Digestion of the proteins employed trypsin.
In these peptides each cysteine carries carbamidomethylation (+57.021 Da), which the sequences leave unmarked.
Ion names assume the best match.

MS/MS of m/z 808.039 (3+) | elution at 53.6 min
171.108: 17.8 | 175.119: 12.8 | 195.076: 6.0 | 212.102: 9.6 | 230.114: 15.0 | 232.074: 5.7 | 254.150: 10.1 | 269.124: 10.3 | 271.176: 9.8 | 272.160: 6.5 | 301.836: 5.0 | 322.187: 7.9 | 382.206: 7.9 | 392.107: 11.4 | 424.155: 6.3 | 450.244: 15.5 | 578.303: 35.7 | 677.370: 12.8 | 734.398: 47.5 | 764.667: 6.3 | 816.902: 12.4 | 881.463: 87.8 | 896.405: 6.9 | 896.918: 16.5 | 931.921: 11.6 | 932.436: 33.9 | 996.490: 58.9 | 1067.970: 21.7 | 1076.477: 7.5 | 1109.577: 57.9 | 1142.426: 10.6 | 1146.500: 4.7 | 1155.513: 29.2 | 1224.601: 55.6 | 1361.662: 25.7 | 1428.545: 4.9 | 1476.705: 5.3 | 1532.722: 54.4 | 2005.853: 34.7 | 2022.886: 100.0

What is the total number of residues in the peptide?
21 residues.

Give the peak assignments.
175.12 → y1 +R
322.19 → y2 +F
450.24 → y3 +Q
578.30 → y4 +Q
677.37 → y5 +V
734.40 → y6 +G
881.46 → y7 +F
996.49 → y8 +D
1109.58 → y9 +L
1224.60 → y10 +D
1361.66 → y11 +H
1532.72 → y13 +GN
896.41 → y15^2 +CV
2022.89 → y17 +CA
272.16 → b3 +IGT
2005.85 → y17-NH3
1146.50 → y20-NH3^2
254.15 → b3-H2O
382.21 → b4-H2O
212.10 → int(TQ-H2O)
230.11 → int(TQ)
232.07 → int(CA)
392.11 → int(CAC)
424.16 → int(GNHD)

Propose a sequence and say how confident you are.
IGTQCACVGNHDLDFGVQQFR (confidence 0.99)